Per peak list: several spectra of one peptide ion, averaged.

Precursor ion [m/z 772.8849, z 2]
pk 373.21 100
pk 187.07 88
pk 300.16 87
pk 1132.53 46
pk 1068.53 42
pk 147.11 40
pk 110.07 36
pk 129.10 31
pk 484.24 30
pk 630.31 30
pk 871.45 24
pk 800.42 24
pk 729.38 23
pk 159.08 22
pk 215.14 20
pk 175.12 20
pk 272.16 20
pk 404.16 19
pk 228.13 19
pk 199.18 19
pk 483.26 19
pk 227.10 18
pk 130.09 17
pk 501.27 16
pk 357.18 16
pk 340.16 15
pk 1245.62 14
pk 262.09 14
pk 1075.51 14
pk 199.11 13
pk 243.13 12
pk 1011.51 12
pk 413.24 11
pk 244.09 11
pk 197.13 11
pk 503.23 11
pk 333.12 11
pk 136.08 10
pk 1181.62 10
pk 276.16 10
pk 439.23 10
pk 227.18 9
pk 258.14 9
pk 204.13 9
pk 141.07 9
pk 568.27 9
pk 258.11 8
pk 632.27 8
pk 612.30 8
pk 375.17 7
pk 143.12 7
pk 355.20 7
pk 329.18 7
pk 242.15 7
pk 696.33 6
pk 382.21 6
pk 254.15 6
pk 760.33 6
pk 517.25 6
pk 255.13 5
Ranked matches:
  GEILGGM(ox)AAVEQPEK (confidence 99%)
Molecular formula: C65H109N17O24S; Share of listed intensity explained: 80%; Bonds covered: 12 of 14; Protein match: Small ribosomal subunit protein uS3 (rpsC, P0A7V3); Residues: 205-219; Organism: Escherichia coli; Residues the ladder does not order: G1-E2, G6-M7
Fragment annotation:
129.10: y1-H2O
130.09: y1-NH3
147.11: y1
159.08: a2
187.07: b2
199.11: int PE-CO
199.18: int IL-CO
215.14: int EI-CO
227.10: int PE
227.18: int IL
228.13: int LGG
242.15: int AAV
243.13: int EI
258.11: int EQ
258.14: y2-H2O
262.09: int GGM(ox)
272.16: a3
276.16: y2
300.16: b3
333.12: int GGM(ox)A
355.20: y3-H2O
357.18: int VEQ
373.21: y3
375.17: int LGGM(ox)
413.24: b4
483.26: y4-H2O
484.24: y4-NH3
501.27: y4
612.30: y5-H2O
630.31: y5
729.38: y6
800.42: y7
871.45: y8
1011.51: y10-CH4SO
1068.53: y11-CH4SO
1075.51: y10
1132.53: y11
1181.62: y12-CH4SO
1245.62: y12

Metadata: The sample under study is from Escherichia coli. Acquired with HCD fragmentation.